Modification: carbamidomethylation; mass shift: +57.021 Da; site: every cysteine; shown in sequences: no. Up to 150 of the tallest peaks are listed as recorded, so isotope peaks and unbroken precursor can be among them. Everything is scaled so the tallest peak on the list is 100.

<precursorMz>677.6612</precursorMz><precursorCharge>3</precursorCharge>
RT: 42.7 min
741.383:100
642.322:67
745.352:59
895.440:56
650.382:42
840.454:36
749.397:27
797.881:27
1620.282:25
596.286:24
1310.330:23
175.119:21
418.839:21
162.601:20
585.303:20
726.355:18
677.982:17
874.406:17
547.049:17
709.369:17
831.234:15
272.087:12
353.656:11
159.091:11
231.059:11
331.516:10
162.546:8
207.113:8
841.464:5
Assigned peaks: 741.383 b_7, 642.322 b_6, 745.352 y_6, 840.454 b_8, 175.119 y_1, 874.406 y_7, 841.464 b_8 M+1
Call: RPSSVDVVSETENDNNLR [highly likely]
Elemental formula: C81H135N27O34
Monoisotopic mass: 2029.9665 Da
Precursor mass error: -2.3 ppm
Share of listed intensity explained: 41%
Order taken from the database: R1-D6, S9-T11, N13-L17

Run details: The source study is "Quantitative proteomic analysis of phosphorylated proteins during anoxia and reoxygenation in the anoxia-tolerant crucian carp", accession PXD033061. The origin of the sample is Carassius carassius. Proteolysis was carried out with trypsin. MS used: Q Exactive.